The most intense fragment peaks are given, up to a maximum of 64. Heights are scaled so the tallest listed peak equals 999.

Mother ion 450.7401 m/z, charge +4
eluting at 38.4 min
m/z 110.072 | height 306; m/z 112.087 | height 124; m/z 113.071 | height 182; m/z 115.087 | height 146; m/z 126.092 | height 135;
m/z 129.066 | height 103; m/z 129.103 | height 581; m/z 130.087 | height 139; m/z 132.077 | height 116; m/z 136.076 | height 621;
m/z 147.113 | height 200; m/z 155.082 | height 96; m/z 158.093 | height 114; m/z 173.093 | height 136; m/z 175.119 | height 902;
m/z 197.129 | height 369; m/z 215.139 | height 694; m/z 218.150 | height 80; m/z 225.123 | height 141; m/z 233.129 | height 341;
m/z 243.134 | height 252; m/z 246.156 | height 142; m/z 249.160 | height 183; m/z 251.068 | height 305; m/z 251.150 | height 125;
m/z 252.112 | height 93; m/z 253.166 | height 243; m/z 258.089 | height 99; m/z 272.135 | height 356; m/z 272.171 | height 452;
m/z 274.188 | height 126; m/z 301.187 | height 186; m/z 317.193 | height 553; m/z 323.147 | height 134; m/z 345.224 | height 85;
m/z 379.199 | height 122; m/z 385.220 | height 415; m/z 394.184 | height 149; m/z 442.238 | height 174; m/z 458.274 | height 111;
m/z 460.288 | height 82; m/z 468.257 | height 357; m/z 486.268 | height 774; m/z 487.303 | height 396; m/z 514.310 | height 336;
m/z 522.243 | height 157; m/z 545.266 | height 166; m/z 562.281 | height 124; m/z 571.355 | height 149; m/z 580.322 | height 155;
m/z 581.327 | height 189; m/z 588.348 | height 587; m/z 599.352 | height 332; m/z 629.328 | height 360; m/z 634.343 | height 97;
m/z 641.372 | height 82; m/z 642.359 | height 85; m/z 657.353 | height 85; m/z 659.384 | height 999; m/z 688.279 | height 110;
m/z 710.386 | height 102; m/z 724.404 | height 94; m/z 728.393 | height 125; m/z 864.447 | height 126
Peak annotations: y1 = 175.119, y2 = 272.171, y4 = 514.310, b2 = 272.135, b3 = 385.220, b4 = 486.268, b5 = 599.352, b6 = 728.393, y1-17 = 158.093, b4-18 = 468.257, b6-18 = 710.386, a4 = 458.274, a5 = 571.355, immonium R-17 = 112.087
Assignment: RDITLEASREN(+0.98)NKPR - probable
Modified residues: deamidation on N11; Calculated mass: 1798.9286 Da; Error: +1.5 ppm; Bond coverage: 8 of 14; Source protein: Serine/threonine-protein phosphatase 2A 55 kDa regulatory subunit B alpha isoform (PPP2R2A, P63151); Species: Homo sapiens; Observed mass: 1798.931 Da; Residues the ladder does not order: R1-D2, A7-N11, N12-K13

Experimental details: Source species: Homo sapiens. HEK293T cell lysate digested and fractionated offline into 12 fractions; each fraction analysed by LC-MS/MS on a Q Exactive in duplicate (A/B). Sample details: strain: HEK293T; material: cells; method: Q Exactive, data-dependent MS/MS. Digestion was done with trypsin. Method used for fragmentation: HCD.